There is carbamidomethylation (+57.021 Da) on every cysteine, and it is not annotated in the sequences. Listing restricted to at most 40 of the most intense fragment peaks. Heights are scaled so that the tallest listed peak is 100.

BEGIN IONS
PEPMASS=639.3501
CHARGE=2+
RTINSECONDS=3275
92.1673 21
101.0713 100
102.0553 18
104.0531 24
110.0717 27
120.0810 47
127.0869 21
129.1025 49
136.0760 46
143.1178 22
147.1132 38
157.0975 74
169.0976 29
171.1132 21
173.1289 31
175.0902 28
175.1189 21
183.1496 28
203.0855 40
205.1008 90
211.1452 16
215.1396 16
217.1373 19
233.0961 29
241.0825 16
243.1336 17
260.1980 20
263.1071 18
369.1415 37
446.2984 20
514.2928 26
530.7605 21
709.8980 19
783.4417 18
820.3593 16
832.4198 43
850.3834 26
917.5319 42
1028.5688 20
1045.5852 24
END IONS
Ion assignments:
147.1132  y1 +K
260.1980  y2 +L
446.2984  y4 +SV
917.5319  y9
1045.5852  y10 +Q
233.0961  b2 +TM
129.1025  y1-H2O
1028.5688  y10-NH3
514.2928  y10-H2O²⁺
205.1008  a2
101.0713  Imm-Q
102.0553  Imm-E
104.0531  Imm-M
Proposed sequence: TMQGSEVVSVLK (highly likely)
Modifications: none
Monoisotopic mass: 1276.6697 Da
Precursor error: +12.5 ppm
Intensity explained: 41%
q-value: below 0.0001
From protein: Programmed cell death 6-interacting protein (Pdcd6ip, Q9WU78)
Taxon: Mus musculus
Precursor neutral mass: 1276.686 Da
Order not fixed by the main ion series: T1-M2, G4-V8, S9-V10

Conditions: The biological source of the sample is Mus musculus. The sample: material: brain tryptic digest; dose: 100 ng peptide injected. Proteolytic enzyme: trypsin. Instrument: Q Exactive, HCD.